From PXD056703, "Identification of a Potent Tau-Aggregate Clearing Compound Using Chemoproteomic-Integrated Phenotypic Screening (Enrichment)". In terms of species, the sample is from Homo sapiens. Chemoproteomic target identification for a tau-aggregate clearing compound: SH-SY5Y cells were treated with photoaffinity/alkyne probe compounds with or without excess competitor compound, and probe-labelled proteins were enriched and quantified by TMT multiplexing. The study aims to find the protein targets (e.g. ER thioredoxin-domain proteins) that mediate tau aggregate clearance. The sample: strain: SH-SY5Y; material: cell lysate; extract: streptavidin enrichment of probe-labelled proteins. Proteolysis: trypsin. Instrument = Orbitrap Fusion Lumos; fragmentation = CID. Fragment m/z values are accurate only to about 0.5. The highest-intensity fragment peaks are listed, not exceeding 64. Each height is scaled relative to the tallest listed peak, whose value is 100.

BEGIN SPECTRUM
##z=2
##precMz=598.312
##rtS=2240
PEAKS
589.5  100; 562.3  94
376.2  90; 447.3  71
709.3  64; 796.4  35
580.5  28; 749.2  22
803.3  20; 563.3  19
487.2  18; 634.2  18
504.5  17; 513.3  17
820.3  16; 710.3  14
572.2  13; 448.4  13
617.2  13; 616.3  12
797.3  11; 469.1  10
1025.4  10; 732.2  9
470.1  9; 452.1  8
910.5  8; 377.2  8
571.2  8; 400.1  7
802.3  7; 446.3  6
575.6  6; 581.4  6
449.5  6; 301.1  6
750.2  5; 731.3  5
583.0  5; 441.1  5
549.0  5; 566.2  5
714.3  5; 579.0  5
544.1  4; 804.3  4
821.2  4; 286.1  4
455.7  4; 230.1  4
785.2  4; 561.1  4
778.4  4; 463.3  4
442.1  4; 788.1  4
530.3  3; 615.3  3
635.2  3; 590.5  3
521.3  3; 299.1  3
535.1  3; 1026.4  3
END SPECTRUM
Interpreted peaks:
376.2	y1 +K(+229.16)
447.3	y2 +A
562.3	y3 +D
709.3	y4 +F
796.4	y5 +S
910.5	y6 +N
455.7	y6++
1025.4	y7 +D
513.3	y7++
286.1	b3 +VAD
400.1	b4 +N
487.2	b5 +S
634.2	b6 +F
749.2	b7 +D
820.3	b8 +A
778.4	y5-H2O
469.1	b5-H2O
616.3	b6-H2O
617.2	b6-NH3
731.3	b7-H2O
732.2	b7-NH3
802.3	b8-H2O
803.3	b8-NH3
589.5	precursor-H2O++
377.2	y1 13C
448.4	y2 13C
563.3	y3 13C
635.2	b6 13C
710.3	y4 13C
750.2	b7 13C
797.3	y5 13C
804.3	b8-NH3 13C
821.2	b8 13C
1026.4	y7 13C
First choice: VADNSFDAK(+229.16)
Posterior probability: 99%
Not ruled out: nothing close
Mods: a TMT 6/10/11-plex tag on K9
Calculated mass: 1194.6084 Da
Bonds covered: 7 of 8
Protein: Nucleolar and coiled-body phosphoprotein 1 (NOLC1, Q14978)
Organism: Homo sapiens
Measured neutral mass: 1194.609 Da